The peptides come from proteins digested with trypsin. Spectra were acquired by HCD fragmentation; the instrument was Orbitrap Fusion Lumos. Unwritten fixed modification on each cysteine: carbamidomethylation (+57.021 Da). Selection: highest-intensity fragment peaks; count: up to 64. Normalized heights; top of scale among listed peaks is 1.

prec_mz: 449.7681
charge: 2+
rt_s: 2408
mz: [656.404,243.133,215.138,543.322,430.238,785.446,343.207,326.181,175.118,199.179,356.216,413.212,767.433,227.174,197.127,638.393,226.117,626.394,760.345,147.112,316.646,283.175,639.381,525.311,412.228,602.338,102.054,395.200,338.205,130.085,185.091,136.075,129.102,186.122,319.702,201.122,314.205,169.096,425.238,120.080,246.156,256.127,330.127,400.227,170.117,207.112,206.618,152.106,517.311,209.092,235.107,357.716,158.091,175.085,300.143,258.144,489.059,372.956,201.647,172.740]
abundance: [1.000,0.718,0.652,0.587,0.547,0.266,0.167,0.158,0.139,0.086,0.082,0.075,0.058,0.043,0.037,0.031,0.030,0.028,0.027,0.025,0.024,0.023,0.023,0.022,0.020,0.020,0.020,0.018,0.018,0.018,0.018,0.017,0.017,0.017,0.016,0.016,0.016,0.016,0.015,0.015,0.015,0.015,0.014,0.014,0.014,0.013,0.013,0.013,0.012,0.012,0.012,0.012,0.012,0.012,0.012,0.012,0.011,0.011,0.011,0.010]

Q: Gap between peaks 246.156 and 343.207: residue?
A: The separation is 97.051, consistent with proline (P) at residue mass 97.053.

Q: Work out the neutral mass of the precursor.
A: 897.522 Da, found by subtracting 1.00728 from the m/z and multiplying the difference by 2.

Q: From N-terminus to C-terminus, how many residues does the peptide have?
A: Number of residues: 8.

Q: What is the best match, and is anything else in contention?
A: LELLSPAR
Certainty: 99%
Also possible: none

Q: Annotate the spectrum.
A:
102.054: immonium E
158.091: y1-NH3+
169.096: internal PA
175.118: y1+
185.091: internal SP
199.179: internal LL-CO
201.122: internal LS
206.618: y4-H2O++
207.112: y4-NH3++
215.138: a2+
227.174: internal LL
243.133: b2+
246.156: y2+
256.127: internal SPA
314.205: internal LLS
319.702: y6-H2O++
326.181: y3-NH3+
338.205: b3-H2O+
343.207: y3+
356.216: b3+
412.228: y4-H2O+
413.212: y4-NH3+
430.238: y4+
525.311: y5-H2O+
543.322: y5+
638.393: y6-H2O+
639.381: y6-NH3+
656.404: y6+
767.433: y7-H2O+
785.446: y7+

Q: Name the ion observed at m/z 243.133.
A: m/z 243.133 is due to b2+, that is, the first 2 residues (LE), charge 1+.

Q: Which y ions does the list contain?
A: y1, y2, y3, y4, y5, y6 and y7.

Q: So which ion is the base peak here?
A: For m/z 656.404, the assignment is y6+: the last 6 residues (LLSPAR), charge 1+.